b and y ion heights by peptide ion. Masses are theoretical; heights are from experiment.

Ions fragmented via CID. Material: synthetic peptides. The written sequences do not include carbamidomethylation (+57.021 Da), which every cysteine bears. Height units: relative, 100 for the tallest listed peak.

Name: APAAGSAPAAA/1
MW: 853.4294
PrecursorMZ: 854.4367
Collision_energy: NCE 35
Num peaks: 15
240.134 1 b3+
311.171 4 b4+
329.182 17 y4+
368.193 4 b5+
400.219 8 y5+
455.225 16 b6+
487.251 1 y6+
526.262 100 b7+
544.273 4 y7+
615.310 17 y8+
623.315 4 b8+
686.347 6 y9+
694.352 29 b9+
765.389 93 b10+
783.400 4 y10+

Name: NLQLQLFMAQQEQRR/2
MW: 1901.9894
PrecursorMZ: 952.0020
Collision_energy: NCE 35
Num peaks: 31
331.220 16 y2+
356.193 74 b3+
458.241 11 y7++
459.279 74 y3+
469.277 42 b4+
523.762 26 y8++
588.321 16 y4+
597.336 32 b5+
653.838 42 y10++
710.420 53 b6+
716.380 26 y5+
717.867 42 y11++
774.409 63 y12++
838.438 100 y13++
844.438 37 y6+
857.488 68 b7+
864.946 11 b14++
894.981 79 y14++
915.476 63 y7+
988.528 11 b8+
1046.516 32 y8+
1059.566 21 b9+
1187.624 16 b10+
1193.584 47 y9+
1306.668 26 y10+
1315.683 11 b11+
1434.727 16 y11+
1444.725 11 b12+
1547.811 11 y12+
1675.870 5 y13+
1728.885 95 b14+

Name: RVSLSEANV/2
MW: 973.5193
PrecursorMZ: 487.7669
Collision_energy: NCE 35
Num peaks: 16
228.650 2 b4++
232.129 9 y2+
256.177 6 b2+
303.166 4 y3+
343.209 2 b3+
372.206 18 b7++
429.227 100 b8++
432.209 3 y4+
456.293 11 b4+
519.241 3 y5+
543.325 5 b5+
632.325 1 y6+
672.367 15 b6+
719.357 2 y7+
743.405 29 b7+
857.448 16 b8+

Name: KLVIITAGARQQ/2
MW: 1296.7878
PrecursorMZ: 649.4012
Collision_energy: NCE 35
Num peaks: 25
242.186 4 b2+
275.135 4 y2+
341.255 18 b3+
431.236 13 y3+
454.339 27 b4+
479.277 2 y9++
502.273 16 y4+
512.337 9 b10++
528.812 20 y10++
559.295 64 y5+
567.423 62 b5+
576.367 64 b11++
585.354 20 y11++
630.332 53 y6+
668.471 13 b6+
731.379 100 y7+
739.508 36 b7+
796.529 9 b8+
844.464 64 y8+
867.566 11 b9+
957.548 51 y9+
1023.667 20 b10+
1056.616 36 y10+
1151.726 33 b11+
1169.700 20 y11+

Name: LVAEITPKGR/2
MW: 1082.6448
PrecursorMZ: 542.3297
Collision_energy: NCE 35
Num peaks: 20
175.119 14 y1+
213.160 19 b2+
232.140 4 y2+
279.672 3 y5++
284.197 13 b3+
336.214 6 y6++
360.235 3 y3+
400.735 11 y7++
413.239 29 b4+
436.253 100 y8++
455.274 5 b9++
457.288 46 y4+
485.788 25 y9++
526.324 14 b5+
558.336 53 y5+
627.371 10 b6+
671.420 47 y6+
800.462 14 y7+
871.500 45 y8+
909.540 3 b9+

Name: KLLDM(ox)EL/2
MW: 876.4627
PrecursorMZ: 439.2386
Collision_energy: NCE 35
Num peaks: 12
132.102 11 y1+
242.186 12 b2+
261.145 17 y2+
309.170 3 b5++
355.270 56 b3+
373.691 31 b6++
408.180 16 y3+
470.297 21 b4+
523.207 50 y4+
617.333 34 b5+
636.291 16 y5+
746.375 100 b6+

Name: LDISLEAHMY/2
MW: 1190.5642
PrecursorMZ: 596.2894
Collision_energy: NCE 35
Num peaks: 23
182.081 6 y1+
229.118 20 b2+
313.122 9 y2+
342.202 16 b3+
382.176 2 y6++
425.692 2 y7++
429.234 18 b4+
440.232 3 b8++
450.181 22 y3+
482.234 38 y8++
505.752 10 b9++
521.218 38 y4+
539.747 7 y9++
542.318 25 b5+
650.260 74 y5+
671.361 16 b6+
742.398 8 b7+
763.344 54 y6+
850.376 100 y7+
879.457 18 b8+
963.460 57 y8+
1010.498 20 b9+
1078.487 8 y9+

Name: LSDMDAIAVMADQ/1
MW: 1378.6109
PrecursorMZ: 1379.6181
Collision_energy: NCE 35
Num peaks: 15
447.191 5 b4+
464.181 1 y4+
562.218 2 b5+
563.249 1 y5+
633.255 9 b6+
634.286 21 y6+
746.339 13 b7+
747.371 10 y7+
817.376 21 b8+
818.408 7 y8+
916.444 100 b9+
1047.485 39 b10+
1118.522 39 b11+
1233.549 48 b12+
1266.534 2 y12+

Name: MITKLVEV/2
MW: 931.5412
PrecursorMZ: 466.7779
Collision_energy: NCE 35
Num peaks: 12
245.132 29 b2+
247.129 7 y2+
294.192 3 y5++
343.717 1 b6++
346.180 4 b3+
401.258 1 y7++
408.238 26 b7++
587.359 7 b5+
686.427 24 b6+
688.424 100 y6+
801.508 11 y7+
815.470 28 b7+

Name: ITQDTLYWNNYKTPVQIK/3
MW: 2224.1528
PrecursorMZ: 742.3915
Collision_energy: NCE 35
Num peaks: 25
215.139 2 b2+
244.166 2 y4++
343.198 1 b3+
407.263 1 y7++
458.225 5 b4+
488.795 2 y8++
545.816 5 y9++
559.272 8 b5+
584.377 5 y5+
602.838 22 y10++
672.356 16 b6+
685.424 7 y6+
695.878 44 y11++
777.409 79 y12++
813.519 1 y7+
821.399 1 b13++
833.951 42 y13++
835.420 20 b7+
884.475 34 y14++
941.989 62 y15++
976.583 1 y8+
1006.018 100 y16++
1021.499 3 b8+
1040.031 2 b17++
1056.542 28 y17++

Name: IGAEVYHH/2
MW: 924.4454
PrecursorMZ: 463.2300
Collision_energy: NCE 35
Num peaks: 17
156.077 18 y1+
171.113 21 b2+
242.150 15 b3+
293.136 7 y2+
342.659 11 y5++
371.193 23 b4+
378.177 72 y6++
385.695 1 b7++
406.688 100 y7++
456.199 51 y3+
470.261 3 b5+
555.267 58 y4+
633.324 3 b6+
684.310 35 y5+
755.347 34 y6+
770.383 25 b7+
812.369 52 y7+

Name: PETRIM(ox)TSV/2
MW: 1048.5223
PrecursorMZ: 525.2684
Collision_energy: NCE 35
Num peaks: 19
205.118 16 y2+
227.103 33 b2+
306.166 14 y3+
328.150 5 b3+
372.689 58 b6++
412.221 12 y7++
423.213 49 b7++
453.201 51 y4+
466.729 100 b8++
476.742 12 y8++
484.251 74 b4+
566.285 5 y5+
597.336 26 b5+
722.387 9 y6+
744.371 67 b6+
823.434 77 y7+
845.419 26 b7+
932.451 14 b8+
952.477 19 y8+

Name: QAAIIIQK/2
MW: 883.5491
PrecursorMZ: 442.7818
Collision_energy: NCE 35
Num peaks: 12
147.113 3 y1+
200.103 4 b2+
271.140 2 b3+
275.171 4 y2+
343.234 3 y6++
384.224 2 b4+
388.255 19 y3+
501.340 100 y4+
614.424 6 y5+
685.461 9 y6+
738.451 3 b7+
756.498 2 y7+